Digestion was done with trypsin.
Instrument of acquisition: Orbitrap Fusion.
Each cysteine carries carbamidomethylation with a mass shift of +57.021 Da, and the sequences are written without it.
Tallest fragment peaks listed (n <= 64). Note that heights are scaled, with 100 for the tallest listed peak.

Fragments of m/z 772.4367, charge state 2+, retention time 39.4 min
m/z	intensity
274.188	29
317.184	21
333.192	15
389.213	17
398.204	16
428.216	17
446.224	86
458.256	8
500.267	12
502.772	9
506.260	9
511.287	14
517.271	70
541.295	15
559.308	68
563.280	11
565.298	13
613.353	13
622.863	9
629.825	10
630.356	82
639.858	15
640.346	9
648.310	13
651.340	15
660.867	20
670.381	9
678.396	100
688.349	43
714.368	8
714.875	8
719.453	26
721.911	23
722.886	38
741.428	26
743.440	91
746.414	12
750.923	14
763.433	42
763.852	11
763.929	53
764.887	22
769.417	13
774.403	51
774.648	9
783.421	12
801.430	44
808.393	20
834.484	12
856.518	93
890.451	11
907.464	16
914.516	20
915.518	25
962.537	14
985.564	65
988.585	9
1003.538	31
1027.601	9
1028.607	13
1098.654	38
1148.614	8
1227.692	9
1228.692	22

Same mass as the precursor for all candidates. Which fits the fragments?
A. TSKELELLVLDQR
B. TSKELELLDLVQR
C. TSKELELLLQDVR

The peptide is TSKELELLLQDVR (C). Count of matched b and y ions: 14 for A, 14 for B and 18 for C.

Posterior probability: 99%
Ions assigned: y2 274.188, y3 389.213, y4 517.271, y5 630.356, y6 743.440, y7 856.518, y8 985.564, y9 1098.654, y10 1227.692, y11^2 678.396, y12^2 721.911, b3 317.184, b4 446.224, b5 559.308, b6 688.349, b7 801.430, b8 914.516, b9 1027.601, b4-H2O 428.216, b5-H2O 541.295, b7-H2O 783.421, parent-H2O^2 763.433, parent-NH3^2 763.929, int KELE 500.267
Further peaks fit a co-eluting peptide: TPAQLQVNDFVWK, 2+, precursor 773.41. Ions: y2 333.192, b4 398.204, b5 511.287, y6 808.393, y7 907.464, y9 1148.614